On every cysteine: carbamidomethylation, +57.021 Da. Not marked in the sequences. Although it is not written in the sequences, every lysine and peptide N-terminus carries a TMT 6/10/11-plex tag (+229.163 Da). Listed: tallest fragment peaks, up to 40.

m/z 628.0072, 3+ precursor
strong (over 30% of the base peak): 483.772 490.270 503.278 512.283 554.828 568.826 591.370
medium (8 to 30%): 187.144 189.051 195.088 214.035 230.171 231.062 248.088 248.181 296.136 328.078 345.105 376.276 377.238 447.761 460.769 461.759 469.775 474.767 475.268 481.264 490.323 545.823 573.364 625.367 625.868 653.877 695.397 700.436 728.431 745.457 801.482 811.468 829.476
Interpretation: FLTHTHGLLGTLNND
Probability: 99%
Modifications: only the fixed ones
Monoisotopic mass: 1880.9948 Da
Share of listed intensity explained: 67%
Bond coverage: 11 of 14
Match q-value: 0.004
Taxon: Homo sapiens
Observed mass: 1881.000 Da
Termini: one end was not made by the enzyme
Order taken from the database: T11-N13, N14-D15
Peak identities: 195.088 internal-HG; 230.171 cleaved tag; 231.062 y2-NH3+; 248.088 y2+; 296.136 internal-THG; 345.105 y3-NH3+; 377.238 b1+; 474.767 b6-H2O++; 475.268 b6-H2O++ iso1; 483.772 b6++; 490.323 b2+; 503.278 b7-H2O++; 512.283 b7++; 568.826 b8++; 573.364 b3-H2O+; 591.370 b3+; 625.367 b9++; 625.868 b9++ iso1; 653.877 b10++; 695.397 b11-H2O++; 700.436 a4+; 728.431 b4+; 801.482 a5+; 811.468 b5-H2O+; 829.476 b5+

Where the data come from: The sample material stems from Homo sapiens. Conditions of this sample: material: lung tissue; clinical group: never-smoker lung adenocarcinoma without EGFR or ALK alteration; extract: tryptic peptides, high-pH reversed-phase fraction, global proteome; fraction: 19. Protein cleavage by trypsin. The instrument in this experiment was Q Exactive; ions were fragmented by HCD.